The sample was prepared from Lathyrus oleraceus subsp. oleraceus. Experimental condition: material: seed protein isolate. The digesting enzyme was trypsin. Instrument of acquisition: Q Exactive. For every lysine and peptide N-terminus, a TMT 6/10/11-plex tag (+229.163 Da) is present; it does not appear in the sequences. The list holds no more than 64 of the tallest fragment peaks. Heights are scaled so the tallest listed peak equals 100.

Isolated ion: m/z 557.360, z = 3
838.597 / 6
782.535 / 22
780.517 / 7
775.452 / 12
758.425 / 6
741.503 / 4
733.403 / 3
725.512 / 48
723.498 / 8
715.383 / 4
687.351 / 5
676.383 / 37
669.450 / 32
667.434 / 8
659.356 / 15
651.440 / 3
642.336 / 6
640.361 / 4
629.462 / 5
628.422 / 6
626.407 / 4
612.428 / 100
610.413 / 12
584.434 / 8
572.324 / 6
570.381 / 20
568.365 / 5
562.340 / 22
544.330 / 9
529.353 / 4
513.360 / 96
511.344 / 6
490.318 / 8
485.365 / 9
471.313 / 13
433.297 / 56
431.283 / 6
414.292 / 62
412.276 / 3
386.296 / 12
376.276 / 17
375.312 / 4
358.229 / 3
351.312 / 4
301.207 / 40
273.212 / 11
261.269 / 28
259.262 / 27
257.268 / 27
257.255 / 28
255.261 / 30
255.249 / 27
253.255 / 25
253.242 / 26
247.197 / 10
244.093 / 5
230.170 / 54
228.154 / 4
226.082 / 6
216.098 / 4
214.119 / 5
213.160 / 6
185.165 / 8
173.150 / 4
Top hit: AIVVLLVNEGKG (confidence 0.99)
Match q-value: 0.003
Precursor neutral mass: 1669.058 Da
Annotated peaks: 185.165: int IV-CO | 213.160: int IV | 214.119: int VN | 216.098: int NE-CO | 226.082: int NE-H2O | 230.170: whole tag | 244.093: int NE | 273.212: a1 | 301.207: b1 | 386.296: a2 | 414.292: b2 | 433.297: y2 | 485.365: a3 | 490.318: y3 | 513.360: b3 | 544.330: int EGK | 584.434: a4 | 612.428: b4 | 725.512: b5 | 733.403: y5 | 838.597: b6